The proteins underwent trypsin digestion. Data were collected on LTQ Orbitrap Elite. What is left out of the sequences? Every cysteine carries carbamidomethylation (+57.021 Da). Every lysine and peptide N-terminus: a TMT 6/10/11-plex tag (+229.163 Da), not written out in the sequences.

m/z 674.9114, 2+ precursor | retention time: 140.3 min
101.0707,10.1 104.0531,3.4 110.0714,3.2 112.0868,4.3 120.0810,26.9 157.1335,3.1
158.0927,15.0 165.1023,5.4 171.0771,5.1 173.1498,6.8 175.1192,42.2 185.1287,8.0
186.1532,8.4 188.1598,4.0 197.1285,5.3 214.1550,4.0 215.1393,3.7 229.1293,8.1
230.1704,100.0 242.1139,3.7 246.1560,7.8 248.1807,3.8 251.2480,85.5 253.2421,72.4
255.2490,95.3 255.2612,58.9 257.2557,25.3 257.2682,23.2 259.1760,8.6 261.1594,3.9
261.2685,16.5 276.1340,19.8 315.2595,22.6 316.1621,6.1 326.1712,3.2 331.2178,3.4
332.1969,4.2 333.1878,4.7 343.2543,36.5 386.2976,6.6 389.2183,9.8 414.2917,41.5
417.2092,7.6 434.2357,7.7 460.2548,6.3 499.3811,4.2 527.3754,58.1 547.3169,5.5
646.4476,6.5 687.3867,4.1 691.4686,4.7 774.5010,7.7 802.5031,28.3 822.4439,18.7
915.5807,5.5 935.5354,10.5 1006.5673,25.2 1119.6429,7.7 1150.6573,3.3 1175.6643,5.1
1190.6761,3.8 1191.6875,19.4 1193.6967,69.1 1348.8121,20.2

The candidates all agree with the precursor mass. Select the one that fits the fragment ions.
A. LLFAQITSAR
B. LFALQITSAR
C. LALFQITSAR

C: LALFQITSAR.

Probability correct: 99%
Identified fragments: 101.0707: Q immonium, 112.0868: R-NH3 immonium, 120.0810: F immonium, 158.0927: y_1-NH3, 175.1192: y_1, 229.1293: y_2-NH3, 230.1704: whole tag, 246.1560: y_2, 315.2595: a_1, 316.1621: y_3-NH3, 332.1969: internal-ALF, 333.1878: y_3, 343.2543: b_1, 386.2976: a_2, 389.2183: internal-LFQ, 414.2917: b_2, 417.2092: y_4-NH3, 434.2357: y_4, 460.2548: internal-ALFQ, 499.3811: a_3, 527.3754: b_3, 547.3169: y_5, 802.5031: b_5, 822.4439: y_7, 915.5807: b_6, 935.5354: y_8, 1006.5673: y_9, 1348.8121: parent